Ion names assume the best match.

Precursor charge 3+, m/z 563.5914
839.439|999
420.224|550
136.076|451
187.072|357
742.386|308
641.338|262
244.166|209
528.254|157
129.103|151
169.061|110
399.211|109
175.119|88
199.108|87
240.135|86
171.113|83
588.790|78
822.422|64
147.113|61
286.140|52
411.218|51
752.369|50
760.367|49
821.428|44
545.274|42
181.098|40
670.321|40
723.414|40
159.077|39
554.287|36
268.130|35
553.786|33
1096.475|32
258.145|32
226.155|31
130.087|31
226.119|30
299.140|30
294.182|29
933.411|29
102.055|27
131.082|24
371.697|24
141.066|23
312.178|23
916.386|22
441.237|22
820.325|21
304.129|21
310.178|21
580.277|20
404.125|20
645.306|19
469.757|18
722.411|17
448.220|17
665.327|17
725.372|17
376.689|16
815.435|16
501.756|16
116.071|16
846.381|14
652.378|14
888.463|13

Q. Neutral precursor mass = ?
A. In daltons, 1687.752, from (m/z − 1.00728) × 3.

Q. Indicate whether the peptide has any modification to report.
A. Yes - carbamidomethylation on C9.

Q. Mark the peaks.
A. 147.113: y1+ +K; 244.166: y2+ +P; 760.367: y6+; 888.463: y7+ +K; 501.756: y8++ +N; 545.274: y9++ +S; 588.790: y10++ +S; 670.321: y11++ +Y; 187.072: b2+ +EG; 129.103: y1-H2O+; 130.087: y1-NH3+; 226.155: y2-H2O+; 580.277: y10-NH3++; 169.061: b2-H2O+; 102.055: a1+; 159.077: a2+; 404.125: internal C(+57.02)EN; 136.076: immonium Y

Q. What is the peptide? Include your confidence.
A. EGYYSSNKC(+57.02)ENIPK
Confidence in the match: confident, 99%

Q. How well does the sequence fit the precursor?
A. The deviation from the calculated m/z of 563.5910 is +0.7 ppm.

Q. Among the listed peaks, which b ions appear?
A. b2.

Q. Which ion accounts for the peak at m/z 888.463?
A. m/z: 888.463 | Ion: y7+ | Description: the last 7 residues (KCENIPK), charge 1+

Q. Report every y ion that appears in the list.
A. y1, y2, y6, y7, y8, y9, y10 and y11.